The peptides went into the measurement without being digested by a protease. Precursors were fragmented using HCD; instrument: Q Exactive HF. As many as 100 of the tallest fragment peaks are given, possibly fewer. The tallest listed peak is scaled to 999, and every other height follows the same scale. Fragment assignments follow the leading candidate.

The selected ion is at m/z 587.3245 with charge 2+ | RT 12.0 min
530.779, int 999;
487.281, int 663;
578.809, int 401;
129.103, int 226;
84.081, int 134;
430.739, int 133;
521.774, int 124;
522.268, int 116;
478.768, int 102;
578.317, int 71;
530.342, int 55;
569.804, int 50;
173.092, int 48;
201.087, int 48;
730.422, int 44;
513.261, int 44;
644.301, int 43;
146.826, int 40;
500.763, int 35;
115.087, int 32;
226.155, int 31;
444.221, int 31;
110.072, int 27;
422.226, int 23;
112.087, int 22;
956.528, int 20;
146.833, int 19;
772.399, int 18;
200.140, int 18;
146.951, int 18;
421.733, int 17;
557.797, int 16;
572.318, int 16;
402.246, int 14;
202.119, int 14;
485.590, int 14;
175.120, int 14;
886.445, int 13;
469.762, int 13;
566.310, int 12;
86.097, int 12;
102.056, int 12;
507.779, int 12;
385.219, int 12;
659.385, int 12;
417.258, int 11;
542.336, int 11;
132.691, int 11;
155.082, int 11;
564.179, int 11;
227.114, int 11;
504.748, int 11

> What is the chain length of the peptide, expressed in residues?
Residues: 10.

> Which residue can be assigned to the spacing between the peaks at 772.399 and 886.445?
The two peaks differ by 114.046; this matches asparagine (N), residue mass 114.043.

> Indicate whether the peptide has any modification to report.
No.

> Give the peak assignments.
y3 +NRL 402.246
y4 +K 530.342
y5 +E 659.385
y6 +A 730.422
y8(2+) +SR 487.281
b2 +AE 201.087
b4 +SR 444.221
b6 +AE 644.301
b7 +K 772.399
b8 +N 886.445
b9(2+) +R 521.774
y3-17 385.219
y8-17 956.528
y8-17(2+) 478.768
b9-17(2+) 513.261
a2 173.092
precursor-18(2+) 578.317
precursor-17(2+) 578.809
K-17 immonium 84.081
L/I immonium 86.097
E immonium 102.056
R-17 immonium 112.087

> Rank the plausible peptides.
AESRAEKNRL
Probability correct: 99%

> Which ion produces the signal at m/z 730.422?
m/z 730.422 is identified as y6, representing the last 6 residues (AEKNRL), charge 1+.

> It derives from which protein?
Sulfhydryl oxidase 1 (QSOX1, O00391), residues 653 to 662.

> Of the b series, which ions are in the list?
b2, b4, b6, b7, b8 and b9.

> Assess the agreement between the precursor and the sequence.
Taking 587.3204 as the calculated m/z, the error equals +7.0 ppm.